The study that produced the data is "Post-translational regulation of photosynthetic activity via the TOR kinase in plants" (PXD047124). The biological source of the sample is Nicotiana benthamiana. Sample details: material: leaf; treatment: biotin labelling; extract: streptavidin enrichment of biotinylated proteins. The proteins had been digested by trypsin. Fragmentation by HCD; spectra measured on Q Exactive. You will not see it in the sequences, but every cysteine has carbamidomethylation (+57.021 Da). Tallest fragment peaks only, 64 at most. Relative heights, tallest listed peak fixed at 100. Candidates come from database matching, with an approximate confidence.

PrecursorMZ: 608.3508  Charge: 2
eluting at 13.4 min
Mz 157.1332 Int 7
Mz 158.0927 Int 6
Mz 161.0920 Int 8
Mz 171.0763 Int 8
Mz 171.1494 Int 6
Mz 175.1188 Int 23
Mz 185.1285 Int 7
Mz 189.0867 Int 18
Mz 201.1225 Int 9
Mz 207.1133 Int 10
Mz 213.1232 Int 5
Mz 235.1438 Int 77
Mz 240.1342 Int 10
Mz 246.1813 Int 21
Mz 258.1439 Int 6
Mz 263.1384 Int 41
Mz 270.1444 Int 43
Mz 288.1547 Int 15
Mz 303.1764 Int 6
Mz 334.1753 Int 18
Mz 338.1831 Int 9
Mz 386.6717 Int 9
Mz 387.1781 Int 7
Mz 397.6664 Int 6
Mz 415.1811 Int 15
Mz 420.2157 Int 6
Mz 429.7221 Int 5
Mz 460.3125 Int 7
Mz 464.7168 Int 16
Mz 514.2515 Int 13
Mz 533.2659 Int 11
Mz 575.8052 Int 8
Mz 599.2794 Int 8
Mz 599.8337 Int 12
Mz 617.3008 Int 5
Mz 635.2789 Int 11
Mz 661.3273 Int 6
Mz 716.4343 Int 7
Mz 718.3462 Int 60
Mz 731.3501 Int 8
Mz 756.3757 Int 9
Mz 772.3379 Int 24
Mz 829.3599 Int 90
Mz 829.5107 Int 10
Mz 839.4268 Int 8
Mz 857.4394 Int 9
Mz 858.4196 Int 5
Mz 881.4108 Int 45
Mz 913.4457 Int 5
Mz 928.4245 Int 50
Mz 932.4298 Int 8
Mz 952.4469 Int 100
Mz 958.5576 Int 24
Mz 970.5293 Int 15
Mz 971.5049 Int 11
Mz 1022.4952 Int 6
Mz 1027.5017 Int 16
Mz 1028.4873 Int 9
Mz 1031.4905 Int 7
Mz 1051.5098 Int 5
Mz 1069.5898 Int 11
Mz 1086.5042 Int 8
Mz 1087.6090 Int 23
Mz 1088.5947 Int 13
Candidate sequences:
  KEELQQTIVK (prob. 99%)
Modified residues: none; Calculated monoisotopic mass: 1214.6871 Da; Explained intensity: 16%; Bonds covered: 8 of 9; Measured neutral mass: 1214.687 Da
Marked peaks: 958.5576 (y8), 1087.6090 (y9), 246.1813 (y2), 970.5293 (b8), 599.8337 (p-NH3^2+), 1069.5898 (b9), 240.1342 (b2-H2O), 829.5107 (y7), 756.3757 (b6), 857.4394 (b7), 839.4268 (b7-H2O), 460.3125 (y4), 716.4343 (y6), 420.2157 (b7-H2O^2+), 258.1439 (b2)